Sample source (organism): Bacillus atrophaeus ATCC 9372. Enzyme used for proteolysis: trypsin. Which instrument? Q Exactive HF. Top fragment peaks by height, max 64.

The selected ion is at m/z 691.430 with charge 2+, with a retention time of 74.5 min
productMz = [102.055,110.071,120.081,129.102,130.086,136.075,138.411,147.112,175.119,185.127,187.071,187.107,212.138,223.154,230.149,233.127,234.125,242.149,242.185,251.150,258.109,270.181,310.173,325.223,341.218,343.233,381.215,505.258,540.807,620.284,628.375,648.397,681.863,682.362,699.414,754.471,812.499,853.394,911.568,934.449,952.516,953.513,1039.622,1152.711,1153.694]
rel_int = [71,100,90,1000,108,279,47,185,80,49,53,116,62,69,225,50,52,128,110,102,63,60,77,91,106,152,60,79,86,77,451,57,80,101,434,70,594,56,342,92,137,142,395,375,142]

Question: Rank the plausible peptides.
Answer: {"TKLQVLAPIVSGR": "99%"}

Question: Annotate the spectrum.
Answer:
  812.499 y8
  628.375 y6
  699.414 y7
  1039.622 y10
  1152.711 y11
  911.568 y9
  230.149 b2
  343.233 b3
  242.149 internal LQ
  187.107 internal VS
  242.185 internal KL
  341.218 internal LQV
  325.223 b3-H2O
  175.119 y1
  754.471 b7
  212.138 b2-H2O
  185.127 internal LA

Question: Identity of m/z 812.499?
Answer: The peak at m/z 812.499 belongs to y8, i.e. the last 8 residues (LAPIVSGR), charge 1+.

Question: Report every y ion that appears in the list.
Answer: y1, y6, y7, y8, y9, y10 and y11.

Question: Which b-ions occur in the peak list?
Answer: b2, b3 and b7.